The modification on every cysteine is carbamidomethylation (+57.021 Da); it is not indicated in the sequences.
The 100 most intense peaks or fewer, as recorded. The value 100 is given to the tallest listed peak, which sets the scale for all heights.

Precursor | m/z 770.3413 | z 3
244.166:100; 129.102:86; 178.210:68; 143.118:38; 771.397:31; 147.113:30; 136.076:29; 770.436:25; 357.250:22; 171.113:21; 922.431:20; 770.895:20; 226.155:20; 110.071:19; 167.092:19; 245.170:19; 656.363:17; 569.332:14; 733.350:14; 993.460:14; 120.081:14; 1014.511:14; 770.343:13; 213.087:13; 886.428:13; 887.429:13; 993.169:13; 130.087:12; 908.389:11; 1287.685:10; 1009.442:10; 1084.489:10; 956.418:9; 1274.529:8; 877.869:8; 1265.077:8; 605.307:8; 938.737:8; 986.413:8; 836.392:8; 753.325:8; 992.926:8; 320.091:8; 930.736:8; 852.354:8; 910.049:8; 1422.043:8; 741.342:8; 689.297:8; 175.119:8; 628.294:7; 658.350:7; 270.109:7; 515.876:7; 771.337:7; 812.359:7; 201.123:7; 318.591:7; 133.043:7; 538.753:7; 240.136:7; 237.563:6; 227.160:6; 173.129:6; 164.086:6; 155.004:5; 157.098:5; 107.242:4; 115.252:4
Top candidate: no reliable match
Precursor neutral mass: 2308.002 Da

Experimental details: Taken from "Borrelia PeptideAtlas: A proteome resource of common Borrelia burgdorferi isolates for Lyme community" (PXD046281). Species: Borreliella burgdorferi. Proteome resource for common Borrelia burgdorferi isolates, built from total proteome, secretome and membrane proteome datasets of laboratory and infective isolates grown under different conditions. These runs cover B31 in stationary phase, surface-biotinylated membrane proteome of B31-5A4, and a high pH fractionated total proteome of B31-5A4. Sample details: run type: fraction series; strain: B31-5A4; extract: total proteome, high pH reversed-phase fractionation; fraction: fraction 10.